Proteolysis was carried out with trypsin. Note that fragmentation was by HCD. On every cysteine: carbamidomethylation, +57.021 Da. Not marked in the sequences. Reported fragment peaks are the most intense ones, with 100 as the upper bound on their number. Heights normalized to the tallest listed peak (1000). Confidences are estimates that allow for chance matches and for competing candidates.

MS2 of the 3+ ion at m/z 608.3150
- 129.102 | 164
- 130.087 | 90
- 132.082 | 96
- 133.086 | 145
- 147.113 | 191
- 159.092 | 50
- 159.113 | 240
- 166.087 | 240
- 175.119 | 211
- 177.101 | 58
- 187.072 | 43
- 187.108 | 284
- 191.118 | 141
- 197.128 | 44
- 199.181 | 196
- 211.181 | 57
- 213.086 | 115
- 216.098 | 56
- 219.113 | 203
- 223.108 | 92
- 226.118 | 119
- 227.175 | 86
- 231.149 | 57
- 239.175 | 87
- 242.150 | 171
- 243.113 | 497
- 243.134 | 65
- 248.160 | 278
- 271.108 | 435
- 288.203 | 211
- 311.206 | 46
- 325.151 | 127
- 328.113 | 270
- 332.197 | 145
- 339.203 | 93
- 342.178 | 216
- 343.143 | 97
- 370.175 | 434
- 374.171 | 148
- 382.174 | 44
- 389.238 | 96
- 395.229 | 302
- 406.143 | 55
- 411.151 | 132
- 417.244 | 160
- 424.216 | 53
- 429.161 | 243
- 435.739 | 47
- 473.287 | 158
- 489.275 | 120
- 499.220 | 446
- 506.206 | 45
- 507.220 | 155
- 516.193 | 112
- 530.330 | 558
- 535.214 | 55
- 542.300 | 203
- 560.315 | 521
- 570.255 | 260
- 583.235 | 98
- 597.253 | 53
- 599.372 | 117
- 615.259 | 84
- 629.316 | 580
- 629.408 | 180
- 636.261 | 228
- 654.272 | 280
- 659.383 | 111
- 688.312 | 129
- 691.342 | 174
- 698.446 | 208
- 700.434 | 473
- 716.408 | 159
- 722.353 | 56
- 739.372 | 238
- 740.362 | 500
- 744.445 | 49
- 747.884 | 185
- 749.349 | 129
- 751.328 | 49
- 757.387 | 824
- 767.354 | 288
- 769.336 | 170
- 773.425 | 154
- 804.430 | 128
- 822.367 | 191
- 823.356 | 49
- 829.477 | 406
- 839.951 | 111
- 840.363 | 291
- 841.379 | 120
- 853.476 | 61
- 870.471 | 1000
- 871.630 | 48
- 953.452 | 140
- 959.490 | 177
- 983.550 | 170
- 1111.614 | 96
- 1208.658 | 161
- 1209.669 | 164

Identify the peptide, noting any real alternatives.
* VSPDDTPGAILQSFFTK (0.99)

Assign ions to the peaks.
870.471 y7 | 757.387 y6 | 740.362 y6-NH3 | 395.229 y3 | 187.108 b2 | 248.160 y2 | 328.113 internal-PDD | 429.161 internal-PDDT | 159.113 a2 | 739.372 y6-H2O | 542.300 y4 | 822.367 b9-H2O | 147.113 y1 | 242.150 internal-GAI | 983.550 y8 | 769.336 b8 | 1209.669 y11 13C | 129.102 y1-H2O | 1208.658 y11 | 953.452 b10 | 226.118 internal-PGA | 583.235 internal-PDDTPG | 1111.614 y10 | 339.203 internal-PGAI | 130.087 y1-NH3 | 615.259 b6 | 597.253 b6-H2O | 751.328 b8-H2O | 435.739 y7²⁺ | 382.174 internal-SFF